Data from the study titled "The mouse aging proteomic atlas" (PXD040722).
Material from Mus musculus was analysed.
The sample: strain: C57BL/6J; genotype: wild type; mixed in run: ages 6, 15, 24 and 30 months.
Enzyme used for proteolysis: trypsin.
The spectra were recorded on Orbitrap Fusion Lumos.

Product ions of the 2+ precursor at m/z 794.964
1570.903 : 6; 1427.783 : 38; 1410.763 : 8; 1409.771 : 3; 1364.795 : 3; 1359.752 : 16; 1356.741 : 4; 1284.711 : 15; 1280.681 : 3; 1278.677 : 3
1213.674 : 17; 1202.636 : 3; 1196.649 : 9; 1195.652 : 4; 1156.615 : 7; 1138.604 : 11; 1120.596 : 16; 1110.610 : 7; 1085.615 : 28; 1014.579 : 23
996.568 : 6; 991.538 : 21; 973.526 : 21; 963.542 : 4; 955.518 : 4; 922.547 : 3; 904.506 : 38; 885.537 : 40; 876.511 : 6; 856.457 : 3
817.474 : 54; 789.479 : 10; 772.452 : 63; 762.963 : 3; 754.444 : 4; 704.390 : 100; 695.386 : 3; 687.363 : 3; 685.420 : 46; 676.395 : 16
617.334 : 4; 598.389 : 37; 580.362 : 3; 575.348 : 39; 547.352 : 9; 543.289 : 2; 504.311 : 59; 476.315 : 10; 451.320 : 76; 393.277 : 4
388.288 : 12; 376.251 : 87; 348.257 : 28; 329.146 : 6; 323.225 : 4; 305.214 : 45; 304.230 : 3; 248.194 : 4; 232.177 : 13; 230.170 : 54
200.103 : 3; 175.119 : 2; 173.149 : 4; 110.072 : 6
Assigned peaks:
| m/z | ion |
|---|---|
| 451.320 | y1 |
| 598.389 | y2 |
| 685.420 | y3 |
| 772.452 | y4 |
| 885.537 | y5 |
| 1014.579 | y6 |
| 1085.615 | y7 |
| 1213.674 | y8 |
| 376.251 | b1 |
| 504.311 | b2 |
| 575.348 | b3 |
| 704.390 | b4 |
| 817.474 | b5 |
| 904.506 | b6 |
| 991.538 | b7 |
| 1138.604 | b8 |
| 754.444 | y4-H2O |
| 996.568 | y6-H2O |
| 1196.649 | y8-NH3 |
| 687.363 | b4-NH3 |
| 973.526 | b7-H2O |
| 1120.596 | b8-H2O |
| 348.257 | a1 |
| 476.315 | a2 |
| 547.352 | a3 |
| 676.395 | a4 |
| 789.479 | a5 |
| 876.511 | a6 |
| 963.542 | a7 |
| 1110.610 | a8 |
| 200.103 | internal-QA |
| 329.146 | internal-QAE |
| 305.214 | whole tag |
Candidates:
* [+304.2071]-AQAELSSFK[+304.2071]: 0.99
Modifications: a TMTpro tag on the N-terminus and a TMTpro tag on K9; Formula: C59[13C]14H119N13[15N]4O21; Explained intensity: 80%; From protein: Golgb1 protein (Golgb1, B2RWW2); Protein positions: 2061-2069; Organism: Mus musculus; Order not shown by the fragments: none